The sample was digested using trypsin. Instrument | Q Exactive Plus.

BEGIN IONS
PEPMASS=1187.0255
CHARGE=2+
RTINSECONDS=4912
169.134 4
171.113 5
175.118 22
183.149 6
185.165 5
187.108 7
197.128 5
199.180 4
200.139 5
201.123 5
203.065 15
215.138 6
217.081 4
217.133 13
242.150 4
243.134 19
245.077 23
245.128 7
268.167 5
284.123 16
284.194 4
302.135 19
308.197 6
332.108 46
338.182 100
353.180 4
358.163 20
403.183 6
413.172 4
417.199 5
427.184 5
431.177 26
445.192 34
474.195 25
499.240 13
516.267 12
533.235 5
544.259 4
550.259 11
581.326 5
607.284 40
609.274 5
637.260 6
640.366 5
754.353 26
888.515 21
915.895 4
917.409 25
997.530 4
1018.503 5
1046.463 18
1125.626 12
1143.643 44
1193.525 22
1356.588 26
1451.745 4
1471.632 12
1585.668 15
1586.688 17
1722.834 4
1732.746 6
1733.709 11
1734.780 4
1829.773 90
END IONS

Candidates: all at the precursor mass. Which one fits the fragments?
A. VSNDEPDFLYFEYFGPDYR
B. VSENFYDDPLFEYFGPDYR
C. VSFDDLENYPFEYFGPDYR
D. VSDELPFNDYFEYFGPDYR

D

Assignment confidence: 99%
Marked peaks: {"y2": 338.18, "y14": 1829.77, "internal SDE": 332.11, "y5": 607.28, "internal SDEL": 445.19, "b4": 431.18, "y10": 1356.59, "y6": 754.35, "internal PFND": 474.20, "y7": 917.41, "internal DE": 245.08, "y9": 1193.53, "y1": 175.12, "internal DEL": 358.16, "internal EL": 243.13, "b3": 302.14, "y8": 1046.46, "b3-H2O": 284.12, "y12": 1585.67, "internal SD": 203.07, "internal PF-CO": 217.13, "a5": 516.27, "y11": 1471.63, "y4": 550.26, "internal PF": 245.13, "b2": 187.11, "a4": 403.18, "y13": 1732.75, "internal PFNDY": 637.26, "internal EL-CO": 215.14, "y4-NH3": 533.24, "b4-H2O": 413.17, "internal DE-CO": 217.08, "b5": 544.26}